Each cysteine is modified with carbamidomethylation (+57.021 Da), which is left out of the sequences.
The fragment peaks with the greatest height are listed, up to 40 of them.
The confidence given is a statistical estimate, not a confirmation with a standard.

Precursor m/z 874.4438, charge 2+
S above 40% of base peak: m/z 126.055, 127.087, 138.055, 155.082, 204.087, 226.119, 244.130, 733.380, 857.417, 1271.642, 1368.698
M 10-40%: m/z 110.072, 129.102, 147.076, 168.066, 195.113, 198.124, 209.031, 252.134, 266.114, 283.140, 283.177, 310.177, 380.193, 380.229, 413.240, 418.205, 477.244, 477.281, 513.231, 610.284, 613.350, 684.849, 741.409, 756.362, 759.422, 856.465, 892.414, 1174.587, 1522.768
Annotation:
310.177 y_3
1174.587 y_12
1271.642 y_13
1368.698 y_14
684.849 y_14^2+
733.380 y_15^2+
1522.768 y_16
226.119 b_2
283.140 b_3
380.193 b_4
477.244 b_5
195.113 y_2-18
266.114 b_3-17
198.124 a_2
252.134 internal GPP
Plausible peptides:
1. PQGPPPQ(+0.98)GGNKPQGPPPP [very low]
2. PQGPPPQGGN(+0.98)KPQGPPPP [very low]
3. PQGPPPQGGNKPQ(+0.98)GPPPP [very low]
The peaks do not settle the modification site.

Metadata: Material from Homo sapiens was analysed. Recorded for this sample: material: stimulated saliva; extract: LysC and trypsin digest; method: nano-LC C18 reversed phase, Q Exactive HF, top12 DDA HCD. The fragmentation method was HCD.